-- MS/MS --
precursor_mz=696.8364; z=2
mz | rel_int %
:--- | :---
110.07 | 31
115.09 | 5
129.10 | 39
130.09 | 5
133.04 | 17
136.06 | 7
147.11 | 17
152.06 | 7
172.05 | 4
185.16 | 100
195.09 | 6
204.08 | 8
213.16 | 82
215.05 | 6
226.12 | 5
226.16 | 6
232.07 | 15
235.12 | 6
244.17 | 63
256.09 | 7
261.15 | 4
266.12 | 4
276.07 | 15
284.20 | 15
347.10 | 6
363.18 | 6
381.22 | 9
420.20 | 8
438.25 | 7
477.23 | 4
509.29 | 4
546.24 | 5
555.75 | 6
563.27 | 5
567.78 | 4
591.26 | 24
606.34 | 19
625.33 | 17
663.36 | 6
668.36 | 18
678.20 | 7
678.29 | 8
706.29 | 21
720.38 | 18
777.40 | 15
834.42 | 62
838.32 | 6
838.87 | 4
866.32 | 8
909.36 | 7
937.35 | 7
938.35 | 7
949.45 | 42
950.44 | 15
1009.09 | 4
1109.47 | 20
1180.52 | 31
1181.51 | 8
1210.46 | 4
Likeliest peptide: IVAC(cam)DGGGGPAGHPK
Match probability: 99%
Also possible: n/a
Chemical formula: C58H93N19O19S
Precursor mass error: -2.4 ppm
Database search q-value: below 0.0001
Species: Neurospora crassa
Measured neutral mass: 1391.658 Da
Stretches of unproven order: I1-V2
Annotated peaks: 147.11 [y1]; 244.17 [y2]; 381.22 [y3]; 438.25 [y4]; 509.29 [y5]; 606.34 [y6]; 663.36 [y7]; 720.38 [y8]; 777.40 [y9]; 834.42 [y10]; 949.45 [y11]; 1109.47 [y12]; 1180.52 [y13]; 213.16 [b2]; 284.20 [b3]; 129.10 [y1-H2O]; 130.09 [y1-NH3]; 226.16 [y2-H2O]; 546.24 [y12-H2O++]; 185.16 [a2]; 195.09 [int(GH)]; 204.08 [int(AC(cam)-CO)]; 226.12 [int(GPA)]; 232.07 [int(AC(cam))]; 235.12 [int(HP)]; 266.12 [int(AGH)]; 276.07 [int(C(cam)D)]; 347.10 [int(AC(cam)D)]; 363.18 [int(PAGH)]; 110.07 [imm(H)]; 133.04 [imm(C(cam))]

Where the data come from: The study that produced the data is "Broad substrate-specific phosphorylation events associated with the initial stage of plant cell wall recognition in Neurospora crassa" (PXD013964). Species: Neurospora crassa. Conditions of this sample: strain: FGSC 2489; genotype: wild type; medium: Vogel's salts, pre-grown on 2% sucrose; treatment: D-xylose; dose: 2 mM; time: 2 minute. The proteins underwent trypsin digestion. These spectra were measured on Q Exactive.